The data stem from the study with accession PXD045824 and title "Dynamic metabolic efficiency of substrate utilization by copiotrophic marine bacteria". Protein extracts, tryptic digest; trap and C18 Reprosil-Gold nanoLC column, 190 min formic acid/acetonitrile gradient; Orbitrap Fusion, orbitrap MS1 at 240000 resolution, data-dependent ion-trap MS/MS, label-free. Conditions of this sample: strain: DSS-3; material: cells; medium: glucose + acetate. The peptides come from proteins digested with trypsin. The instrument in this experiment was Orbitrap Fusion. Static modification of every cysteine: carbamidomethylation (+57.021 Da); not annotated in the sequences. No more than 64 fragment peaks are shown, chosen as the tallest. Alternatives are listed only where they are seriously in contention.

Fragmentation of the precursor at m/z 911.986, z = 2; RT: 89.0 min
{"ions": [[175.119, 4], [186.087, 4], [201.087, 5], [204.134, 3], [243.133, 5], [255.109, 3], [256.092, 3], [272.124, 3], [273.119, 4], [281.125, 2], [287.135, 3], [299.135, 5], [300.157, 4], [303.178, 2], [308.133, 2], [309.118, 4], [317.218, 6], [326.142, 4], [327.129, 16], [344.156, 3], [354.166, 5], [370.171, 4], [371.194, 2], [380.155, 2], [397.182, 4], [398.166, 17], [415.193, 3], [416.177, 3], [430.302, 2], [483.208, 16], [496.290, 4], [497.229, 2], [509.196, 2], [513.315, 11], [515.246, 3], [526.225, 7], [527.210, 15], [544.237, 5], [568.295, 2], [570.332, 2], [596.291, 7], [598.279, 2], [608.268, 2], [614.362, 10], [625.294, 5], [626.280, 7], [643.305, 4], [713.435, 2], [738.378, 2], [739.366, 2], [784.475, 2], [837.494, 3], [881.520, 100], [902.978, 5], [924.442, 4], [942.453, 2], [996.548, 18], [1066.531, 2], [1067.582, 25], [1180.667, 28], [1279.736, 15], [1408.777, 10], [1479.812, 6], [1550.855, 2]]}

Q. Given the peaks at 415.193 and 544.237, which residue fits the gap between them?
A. Taking the difference yields 129.044, in agreement with glutamate (E), residue mass 129.043.

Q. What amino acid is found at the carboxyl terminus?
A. R, that is, arginine.

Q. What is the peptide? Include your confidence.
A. QGSAAEVLADPAVTPLGAR 99%

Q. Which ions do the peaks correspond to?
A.
- y9, 881.520
- y12, 1180.667
- y11, 1067.582
- y10, 996.548
- b5-NH3, 398.166
- b4-NH3, 327.129
- b6-NH3, 527.210
- y13, 1279.736
- y5, 513.315
- y6, 614.362
- y14, 1408.777
- b7-NH3, 626.280
- b6-H2O, 526.225
- y15, 1479.812
- b7-H2O, 625.294
- prec-H2O++, 902.978
- int. AE, 201.087
- b6, 544.237
- y1, 175.119
- b3, 273.119
- b4-H2O, 326.142
- y5-NH3, 496.290
- b10-H2O, 924.442
- b7, 643.305
- b2, 186.087
- int. AEV, 300.157
- b5-H2O, 397.182
- b3-H2O, 255.109
- b4, 344.156
- b3-NH3, 256.092
- int. GSAA, 287.135
- b5, 415.193
- int. AAE, 272.124
- y7, 713.435
- b8-H2O, 738.378
- y16, 1550.855
- y3, 303.178
- b8-NH3, 739.366
- y8, 784.475
- b10, 942.453
- int. AAEV, 371.194

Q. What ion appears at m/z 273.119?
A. m/z 273.119 = b3; the first 3 residues (QGS), charge 1+.

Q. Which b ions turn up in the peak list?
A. b2, b3, b4, b5, b6, b7 and b10.

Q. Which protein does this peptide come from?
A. Molybdate ABC transporter, ATP-binding protein (modC, Q5LVK4, Ruegeria pomeroyi), residues 213 to 231.

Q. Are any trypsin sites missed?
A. There are none.